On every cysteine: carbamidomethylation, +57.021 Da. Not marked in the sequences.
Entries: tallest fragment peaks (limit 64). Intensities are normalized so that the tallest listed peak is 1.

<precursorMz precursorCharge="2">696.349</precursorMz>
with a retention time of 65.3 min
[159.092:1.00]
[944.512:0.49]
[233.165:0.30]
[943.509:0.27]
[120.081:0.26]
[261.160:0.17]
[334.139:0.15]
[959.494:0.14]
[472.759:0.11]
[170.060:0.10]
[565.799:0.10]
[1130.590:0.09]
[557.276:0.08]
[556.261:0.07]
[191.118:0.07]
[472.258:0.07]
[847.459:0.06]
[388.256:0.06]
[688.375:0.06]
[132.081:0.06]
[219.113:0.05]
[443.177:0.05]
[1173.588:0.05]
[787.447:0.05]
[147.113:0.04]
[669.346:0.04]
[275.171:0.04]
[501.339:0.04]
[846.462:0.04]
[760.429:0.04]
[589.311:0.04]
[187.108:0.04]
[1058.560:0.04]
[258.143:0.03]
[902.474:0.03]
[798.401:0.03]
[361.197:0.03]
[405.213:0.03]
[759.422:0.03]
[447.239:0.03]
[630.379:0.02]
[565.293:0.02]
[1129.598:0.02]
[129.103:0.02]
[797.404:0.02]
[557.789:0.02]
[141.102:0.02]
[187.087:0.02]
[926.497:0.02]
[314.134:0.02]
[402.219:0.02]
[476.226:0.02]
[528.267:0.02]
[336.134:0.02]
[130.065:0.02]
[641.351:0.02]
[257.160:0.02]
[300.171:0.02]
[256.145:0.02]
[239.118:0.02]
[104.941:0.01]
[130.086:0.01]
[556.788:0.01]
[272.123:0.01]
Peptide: FADVGDVVIDRW (0.99)
Formula: C64H94N16O19 | Theoretical neutral mass: 1390.6881 Da | Protein: Calcium-transporting ATPase (PSYICH_LOCUS15424, A0A9P0DBF1) | Position in protein: 990-1001 | Protein's organism: Psylliodes chrysocephalus
Marked peaks:
[159.092:1.00] <immonium W>
[944.512:0.49] <none>
[233.165:0.30] <none>
[943.509:0.27] <none>
[120.081:0.26] <immonium F>
[261.160:0.17] <none>
[334.139:0.15] <b3>
[959.494:0.14] <y8>
[472.759:0.11] <none>
[170.060:0.10] <none>
[565.799:0.10] <none>
[1130.590:0.09] <none>
[557.276:0.08] <none>
[556.261:0.07] <none>
[191.118:0.07] <a2>
[472.258:0.07] <none>
[847.459:0.06] <none>
[388.256:0.06] <none>
[688.375:0.06] <y5>
[132.081:0.06] <none>
[219.113:0.05] <b2>
[443.177:0.05] <none>
[1173.588:0.05] <y10>
[787.447:0.05] <y6>
[147.113:0.04] <none>
[669.346:0.04] <none>
[275.171:0.04] <none>
[501.339:0.04] <none>
[846.462:0.04] <none>
[760.429:0.04] <none>
[589.311:0.04] <y4>
[187.108:0.04] <none>
[1058.560:0.04] <y9>
[258.143:0.03] <none>
[902.474:0.03] <y7>
[798.401:0.03] <none>
[361.197:0.03] <y2>
[405.213:0.03] <none>
[759.422:0.03] <none>
[447.239:0.03] <none>
[630.379:0.02] <none>
[565.293:0.02] <none>
[1129.598:0.02] <none>
[129.103:0.02] <none>
[797.404:0.02] <none>
[557.789:0.02] <none>
[141.102:0.02] <none>
[187.087:0.02] <y1-H2O>
[926.497:0.02] <none>
[314.134:0.02] <none>
[402.219:0.02] <none>
[476.226:0.02] <y3>
[528.267:0.02] <none>
[336.134:0.02] <none>
[130.065:0.02] <none>
[641.351:0.02] <none>
[257.160:0.02] <none>
[300.171:0.02] <none>
[256.145:0.02] <none>
[239.118:0.02] <none>
[104.941:0.01] <none>
[130.086:0.01] <none>
[556.788:0.01] <none>
[272.123:0.01] <internal DVG>
Probable co-eluting peptide: FLWPSEELLQK [z=2] - 147.113 -> y1 | 261.160 -> b2 | 275.171 -> y2 | 388.256 -> y3 | 447.239 -> b3 | 501.339 -> y4 | 630.379 -> y5 | 759.422 -> y6 | 846.462 -> y7 | 943.509 -> y8

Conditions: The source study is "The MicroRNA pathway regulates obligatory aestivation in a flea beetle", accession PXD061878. The sample was sourced from Psylliodes chrysocephalus. Protease for the digest: trypsin. Spectra were acquired by HCD fragmentation; the instrument was Q Exactive.